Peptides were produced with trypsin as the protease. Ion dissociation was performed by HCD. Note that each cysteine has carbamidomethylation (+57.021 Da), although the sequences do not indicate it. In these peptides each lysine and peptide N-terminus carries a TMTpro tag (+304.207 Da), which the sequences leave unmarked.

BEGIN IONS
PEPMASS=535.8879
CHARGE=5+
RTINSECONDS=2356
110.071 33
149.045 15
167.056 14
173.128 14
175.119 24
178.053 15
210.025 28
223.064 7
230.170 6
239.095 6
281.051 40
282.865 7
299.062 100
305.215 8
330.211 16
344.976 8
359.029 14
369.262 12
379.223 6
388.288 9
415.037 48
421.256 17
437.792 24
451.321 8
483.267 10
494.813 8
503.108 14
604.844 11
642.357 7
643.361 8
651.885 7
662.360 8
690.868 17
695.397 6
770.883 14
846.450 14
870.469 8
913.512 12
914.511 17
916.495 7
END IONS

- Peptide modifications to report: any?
  Yes. What should be reported: oxidation on M4.

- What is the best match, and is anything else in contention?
  KHNM[Oxidation]CGDTEEEKIR
Assignment confidence: firm

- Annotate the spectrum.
  - H immonium, 110.071
- y1, 175.119
- tag ion, 305.215
- b3^3+, 330.211
- b1^2+, 369.262
- b4^3+, 379.223
- b2^2+, 437.792
- b3^2+, 494.813
- y7^2+, 604.844
- y8^2+, 662.360
- y9^2+, 690.868
- y10^2+, 770.883